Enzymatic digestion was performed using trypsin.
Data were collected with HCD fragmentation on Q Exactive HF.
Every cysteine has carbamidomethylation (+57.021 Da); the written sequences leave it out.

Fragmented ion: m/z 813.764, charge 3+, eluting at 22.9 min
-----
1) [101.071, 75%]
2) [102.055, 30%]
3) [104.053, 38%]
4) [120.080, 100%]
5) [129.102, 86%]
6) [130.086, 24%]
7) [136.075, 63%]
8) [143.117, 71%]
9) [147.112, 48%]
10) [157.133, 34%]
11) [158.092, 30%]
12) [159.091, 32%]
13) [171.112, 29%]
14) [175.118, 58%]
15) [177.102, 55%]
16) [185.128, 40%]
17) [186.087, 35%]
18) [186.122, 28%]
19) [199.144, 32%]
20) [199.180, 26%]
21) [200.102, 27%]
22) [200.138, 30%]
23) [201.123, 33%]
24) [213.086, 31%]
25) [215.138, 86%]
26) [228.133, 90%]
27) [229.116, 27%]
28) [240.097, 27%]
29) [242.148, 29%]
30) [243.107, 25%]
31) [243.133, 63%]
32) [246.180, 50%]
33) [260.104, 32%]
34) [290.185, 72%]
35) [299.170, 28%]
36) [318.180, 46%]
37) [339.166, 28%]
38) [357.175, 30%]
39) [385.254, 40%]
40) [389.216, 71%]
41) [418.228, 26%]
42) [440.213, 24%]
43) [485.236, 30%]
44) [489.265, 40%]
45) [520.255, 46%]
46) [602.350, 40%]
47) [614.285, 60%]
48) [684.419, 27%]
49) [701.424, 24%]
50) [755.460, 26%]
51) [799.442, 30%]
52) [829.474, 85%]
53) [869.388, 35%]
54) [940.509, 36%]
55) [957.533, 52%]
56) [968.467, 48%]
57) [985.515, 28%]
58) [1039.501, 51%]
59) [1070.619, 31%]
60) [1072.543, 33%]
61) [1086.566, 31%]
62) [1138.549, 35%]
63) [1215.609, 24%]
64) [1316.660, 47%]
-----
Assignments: y1 175.118; y3 385.254; y6 684.419; y7 799.442; y8 985.515; y9 1086.566; y10 1215.609; y11 1316.660; b2 243.133; b4 485.236; y1-17 158.092; a2 215.138; Q immonium 101.071; E immonium 102.055; W immonium 159.091
Peptide: IEQNLEVLAITETWDNGKPIR
Chance of being right: 98%
Modified residues: none
Monoisotopic mass: 2438.2805 Da
Cleavages seen: 10 of 20
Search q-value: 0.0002
Precursor neutral mass: 2438.270 Da